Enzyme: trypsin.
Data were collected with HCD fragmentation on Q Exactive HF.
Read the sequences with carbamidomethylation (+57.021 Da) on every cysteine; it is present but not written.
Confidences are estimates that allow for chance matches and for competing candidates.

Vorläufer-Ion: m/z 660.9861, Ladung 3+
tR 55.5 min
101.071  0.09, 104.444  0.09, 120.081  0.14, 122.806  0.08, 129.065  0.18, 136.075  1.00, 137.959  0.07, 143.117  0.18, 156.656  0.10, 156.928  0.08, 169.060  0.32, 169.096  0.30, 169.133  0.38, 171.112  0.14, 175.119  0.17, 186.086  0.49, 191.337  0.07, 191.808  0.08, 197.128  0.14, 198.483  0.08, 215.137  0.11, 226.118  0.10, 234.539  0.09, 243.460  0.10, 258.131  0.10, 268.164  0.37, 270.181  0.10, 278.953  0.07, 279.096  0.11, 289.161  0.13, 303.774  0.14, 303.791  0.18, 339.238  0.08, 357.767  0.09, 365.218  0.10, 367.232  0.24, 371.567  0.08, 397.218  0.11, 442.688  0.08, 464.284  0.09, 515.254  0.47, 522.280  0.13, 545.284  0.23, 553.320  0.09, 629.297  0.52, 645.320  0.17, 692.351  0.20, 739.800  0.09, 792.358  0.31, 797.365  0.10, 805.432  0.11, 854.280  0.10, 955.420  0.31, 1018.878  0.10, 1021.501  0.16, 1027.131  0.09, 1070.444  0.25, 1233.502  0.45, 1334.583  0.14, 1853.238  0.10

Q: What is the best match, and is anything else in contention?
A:
1. GQPVPAVVYDYYNPENR, 0.99

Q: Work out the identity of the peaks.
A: imm. Y 136.075, y5 629.297, b2 186.086, y4 515.254, y9 1233.502, internal-PV-CO 169.133, internal-VPA 268.164, b2-NH3 169.060, y7 955.420, y6 792.358, internal-PA 169.096, y8 1070.444, internal-VPAV 367.232, internal-AV-CO 143.117, y1 175.119, internal-PAVVYD 645.320, internal-AV 171.112, internal-PV 197.128, y2 289.161, internal-YD 279.096, internal-QP 226.118, y4²⁺ 258.131, internal-AVV 270.181, internal-PVPA 365.218, imm. Q 101.071, internal-PVPAV 464.284